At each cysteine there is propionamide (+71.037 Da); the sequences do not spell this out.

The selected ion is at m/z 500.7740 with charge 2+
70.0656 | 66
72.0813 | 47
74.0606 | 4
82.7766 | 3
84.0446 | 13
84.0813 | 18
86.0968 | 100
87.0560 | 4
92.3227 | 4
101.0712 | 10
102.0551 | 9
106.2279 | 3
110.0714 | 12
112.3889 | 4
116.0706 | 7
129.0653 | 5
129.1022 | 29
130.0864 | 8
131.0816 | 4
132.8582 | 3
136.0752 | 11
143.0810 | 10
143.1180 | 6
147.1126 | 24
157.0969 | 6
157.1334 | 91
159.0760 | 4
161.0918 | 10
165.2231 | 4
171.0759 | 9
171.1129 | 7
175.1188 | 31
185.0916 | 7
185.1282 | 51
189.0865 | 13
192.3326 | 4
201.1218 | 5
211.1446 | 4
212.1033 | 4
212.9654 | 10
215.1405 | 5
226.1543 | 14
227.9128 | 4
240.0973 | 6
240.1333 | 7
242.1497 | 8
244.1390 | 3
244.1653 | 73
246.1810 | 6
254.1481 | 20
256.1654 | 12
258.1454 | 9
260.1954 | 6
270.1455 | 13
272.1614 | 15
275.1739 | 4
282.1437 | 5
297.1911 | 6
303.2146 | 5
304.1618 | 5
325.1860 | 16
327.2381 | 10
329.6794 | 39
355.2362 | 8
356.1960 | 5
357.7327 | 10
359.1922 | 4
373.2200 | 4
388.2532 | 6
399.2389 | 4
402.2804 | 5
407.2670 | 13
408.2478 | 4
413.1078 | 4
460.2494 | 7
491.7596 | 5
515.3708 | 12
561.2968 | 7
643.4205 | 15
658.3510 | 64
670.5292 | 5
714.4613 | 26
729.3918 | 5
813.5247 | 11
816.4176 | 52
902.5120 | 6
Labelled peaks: 86.0968 = imm(L/I), 157.1334 = a2, 244.1653 = a3, 70.0656 = imm(P), 658.3510 = y6, 816.4176 = y8, 185.1282 = b2, 329.6794 = y6(2+), 175.1188 = y1, 254.1481 = b3-H2O, 325.1860 = b4-H2O, 272.1614 = b3, 270.1455 = int. APT, 189.0865 = int. TS, 161.0918 = int. TS-CO, 171.0759 = int. TS-H2O, 460.2494 = y4, 561.2968 = y5, 185.0916 = int. SP, 157.0969 = int. SP-CO, 729.3918 = y7, 356.1960 = y3-NH3, 201.1218 = int. IS, 159.0760 = int. SA, 131.0816 = int. SA-CO, 373.2200 = y3, 74.0606 = imm(T)
Putative peptide: AISAPTSPTR
Confidence: confident
Other candidates: none close
Monoisotopic mass: 999.5349 Da; Matched intensity: 58%; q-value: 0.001

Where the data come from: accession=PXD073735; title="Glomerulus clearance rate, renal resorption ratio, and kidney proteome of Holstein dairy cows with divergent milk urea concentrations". Organism: Bos taurus. Experimental condition: strain: German Holstein; material: kidney cortex and medulla; medium: total mixed ration, 15% crude protein. Peptides were generated by digestion with trypsin. Spectra were acquired on Q Exactive HF.